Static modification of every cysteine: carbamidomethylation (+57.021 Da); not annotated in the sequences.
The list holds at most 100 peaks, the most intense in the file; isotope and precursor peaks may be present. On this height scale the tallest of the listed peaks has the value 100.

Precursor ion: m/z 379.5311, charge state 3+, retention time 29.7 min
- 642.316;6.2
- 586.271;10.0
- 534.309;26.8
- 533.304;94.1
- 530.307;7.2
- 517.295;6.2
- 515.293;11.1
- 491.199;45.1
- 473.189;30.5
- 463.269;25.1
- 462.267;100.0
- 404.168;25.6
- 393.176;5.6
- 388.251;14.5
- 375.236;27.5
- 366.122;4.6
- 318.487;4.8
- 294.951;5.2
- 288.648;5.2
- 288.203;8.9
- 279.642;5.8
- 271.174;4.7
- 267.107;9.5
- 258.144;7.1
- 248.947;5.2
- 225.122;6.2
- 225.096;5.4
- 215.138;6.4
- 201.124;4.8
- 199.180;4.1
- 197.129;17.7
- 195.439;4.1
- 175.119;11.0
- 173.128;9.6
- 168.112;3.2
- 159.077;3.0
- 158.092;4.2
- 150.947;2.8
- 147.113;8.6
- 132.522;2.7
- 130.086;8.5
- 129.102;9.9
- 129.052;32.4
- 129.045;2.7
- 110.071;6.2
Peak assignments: 175.119 = y1 +R, 288.203 = y2 +L, 375.236 = y3 +S, 462.267 = y4 +S, 533.304 = y5 +A, 267.107 = b2 +[+42.0106]-SH, 404.168 = b3 +H, 491.199 = b4 +S, 158.092 = y1-NH3, 271.174 = y2-NH3, 515.293 = y5-H2O, 473.189 = b4-H2O, 586.271 = b5-H2O, 159.077 = AS internal, 173.128 = SL-CO internal, 201.124 = SL internal, 225.096 = HS internal, 110.071 = H immonium, 463.269 = y4 iso1, 534.309 = y5 iso1
ID: [+42.0106]-SHHSLASSLR (prob. 0.99)
Elemental formula: C47H77N17O16
Intensity explained: 71%
Backbone bonds with an ion: 8 of 9
From protein: Segment polarity protein dishevelled homolog DVL-3 (DVL3, Q92997)
Position in protein: 636-645
Species: Homo sapiens
Order not fixed by the main ion series: S1-H2

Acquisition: Sample origin: Homo sapiens. Proteins were cut into peptides with trypsin. Fragmentation used: HCD.